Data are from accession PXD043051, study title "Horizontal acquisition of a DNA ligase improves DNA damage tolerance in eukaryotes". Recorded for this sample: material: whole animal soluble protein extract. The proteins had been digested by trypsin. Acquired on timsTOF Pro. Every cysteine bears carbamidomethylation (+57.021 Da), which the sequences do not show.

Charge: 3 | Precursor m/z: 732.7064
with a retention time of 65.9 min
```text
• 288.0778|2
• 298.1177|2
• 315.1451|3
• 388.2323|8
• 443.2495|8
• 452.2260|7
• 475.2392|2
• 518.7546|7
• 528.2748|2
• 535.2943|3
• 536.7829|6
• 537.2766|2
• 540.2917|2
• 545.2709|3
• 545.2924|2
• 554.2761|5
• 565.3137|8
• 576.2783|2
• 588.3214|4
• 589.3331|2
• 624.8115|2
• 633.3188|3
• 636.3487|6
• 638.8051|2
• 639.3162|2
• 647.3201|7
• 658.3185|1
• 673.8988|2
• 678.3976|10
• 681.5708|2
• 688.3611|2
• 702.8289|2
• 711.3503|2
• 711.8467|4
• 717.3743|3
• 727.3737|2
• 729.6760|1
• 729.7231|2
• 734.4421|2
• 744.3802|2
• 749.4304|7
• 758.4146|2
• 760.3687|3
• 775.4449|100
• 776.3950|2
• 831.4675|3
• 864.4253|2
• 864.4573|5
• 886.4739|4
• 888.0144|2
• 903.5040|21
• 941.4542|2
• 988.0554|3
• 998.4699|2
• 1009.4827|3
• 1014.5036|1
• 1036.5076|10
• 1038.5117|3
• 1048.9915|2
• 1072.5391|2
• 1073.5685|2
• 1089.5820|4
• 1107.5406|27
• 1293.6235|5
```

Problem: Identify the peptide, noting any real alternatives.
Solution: LVHNATIDGDAWQPLINYR, 0.90

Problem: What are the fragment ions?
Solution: 775.4449 is y6, 1107.5406 is b11, 903.5040 is y7, 1036.5076 is b10, 678.3976 is y5, 388.2323 is y6++, 565.3137 is y4, 452.2260 is y3, 749.4304 is b7, 647.3201 is b12++, 518.7546 is b10++, 536.7829 is y8-NH3++, 636.3487 is b6, 554.2761 is b11++, 1293.6235 is b12, 864.4573 is b8, 886.4739 is y7-NH3, 1089.5820 is y8, 535.2943 is b5, 545.2709 is b11-H2O++, 315.1451 is int. WQ, 711.3503 is b13++, 638.8051 is b12-NH3++, 1072.5391 is y8-NH3, 758.4146 is y6-NH3, 545.2924 is y8++, 702.8289 is b13-NH3++, 658.3185 is y11-NH3++

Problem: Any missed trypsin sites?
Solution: No missed sites.

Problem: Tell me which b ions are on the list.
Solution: b5, b6, b7, b8, b10, b11, b12 and b13.